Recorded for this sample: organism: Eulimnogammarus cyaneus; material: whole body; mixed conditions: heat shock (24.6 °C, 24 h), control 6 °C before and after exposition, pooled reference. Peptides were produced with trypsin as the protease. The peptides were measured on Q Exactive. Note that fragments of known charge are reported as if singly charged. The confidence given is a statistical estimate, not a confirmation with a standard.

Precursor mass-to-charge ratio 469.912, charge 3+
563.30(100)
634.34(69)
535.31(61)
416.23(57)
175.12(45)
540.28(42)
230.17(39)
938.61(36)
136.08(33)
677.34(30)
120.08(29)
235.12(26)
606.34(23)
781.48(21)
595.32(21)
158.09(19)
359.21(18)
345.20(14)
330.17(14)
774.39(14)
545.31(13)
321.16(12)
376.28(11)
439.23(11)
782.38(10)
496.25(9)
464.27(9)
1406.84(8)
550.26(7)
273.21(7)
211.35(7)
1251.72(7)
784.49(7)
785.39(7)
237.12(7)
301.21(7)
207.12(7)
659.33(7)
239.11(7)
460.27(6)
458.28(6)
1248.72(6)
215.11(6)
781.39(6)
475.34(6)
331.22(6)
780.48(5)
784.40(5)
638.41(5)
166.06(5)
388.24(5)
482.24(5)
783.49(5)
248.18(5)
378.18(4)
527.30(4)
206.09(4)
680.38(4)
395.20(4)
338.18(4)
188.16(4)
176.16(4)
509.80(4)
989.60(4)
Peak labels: 120.08 F immonium, 136.08 Y immonium, 158.09 y1-NH3, 175.12 y1, 207.12 PH-CO internal, 230.17 cleaved tag, 235.12 PH internal, 239.11 HT internal, 321.16 y2-NH3, 330.17 y5-H2O²⁺, 331.22 a1, 338.18 y2, 359.21 b1, 388.24 a2, 416.23 b2, 439.23 y3, 535.31 a3, 540.28 y4, 563.30 b3, 606.34 a4, 634.34 b4, 659.33 y5-H2O, 677.34 y5, 774.39 y6
Sequence: [TMT6plex]-EGFAPHTTYR (confidence 99%)
Mods: a TMT 6/10/11-plex tag on the N-terminus
Elemental formula: C61[13C]4H95N16[15N]O18
Bonds covered: 9 of 9
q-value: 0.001
Precursor neutral mass: 1406.714 Da